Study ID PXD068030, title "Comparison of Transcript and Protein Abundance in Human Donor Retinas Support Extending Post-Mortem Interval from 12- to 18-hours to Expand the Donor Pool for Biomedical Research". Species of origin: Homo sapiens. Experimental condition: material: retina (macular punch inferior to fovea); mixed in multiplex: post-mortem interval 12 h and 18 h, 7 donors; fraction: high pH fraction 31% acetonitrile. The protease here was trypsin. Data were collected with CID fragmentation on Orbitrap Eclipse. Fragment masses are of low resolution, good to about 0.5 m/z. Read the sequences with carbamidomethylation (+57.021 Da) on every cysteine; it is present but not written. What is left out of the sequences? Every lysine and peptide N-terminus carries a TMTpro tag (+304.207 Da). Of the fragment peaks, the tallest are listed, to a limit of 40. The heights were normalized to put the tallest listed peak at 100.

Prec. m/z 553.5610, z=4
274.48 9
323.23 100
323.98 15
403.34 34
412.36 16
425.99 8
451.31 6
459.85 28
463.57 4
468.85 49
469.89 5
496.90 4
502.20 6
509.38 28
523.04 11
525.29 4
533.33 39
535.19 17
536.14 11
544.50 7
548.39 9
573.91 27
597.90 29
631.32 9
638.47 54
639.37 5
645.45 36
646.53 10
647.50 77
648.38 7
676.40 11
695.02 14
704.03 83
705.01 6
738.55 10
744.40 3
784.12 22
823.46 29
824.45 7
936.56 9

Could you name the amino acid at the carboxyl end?
K = lysine.

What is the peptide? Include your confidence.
{"IEEFLEEVLCPPK": "99%"}

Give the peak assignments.
y1 at 451.31, y2 at 548.39, y3 at 645.45, y3²⁺ at 323.23, y4²⁺ at 403.34, y5²⁺ at 459.85, y6²⁺ at 509.38, y7²⁺ at 573.91, y8²⁺ at 638.47, b3 at 676.40, b4 at 823.46, b4²⁺ at 412.36, b5 at 936.56, b5²⁺ at 468.85, b6²⁺ at 533.33, b7²⁺ at 597.90, b8²⁺ at 647.50, b9²⁺ at 704.03, b10²⁺ at 784.12, y9²⁺ or b9-H2O²⁺ at 695.02, y3 isotope at 646.53, b4 isotope at 824.45

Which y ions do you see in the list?
y1, y2, y3, y4, y5, y6, y7 and y8.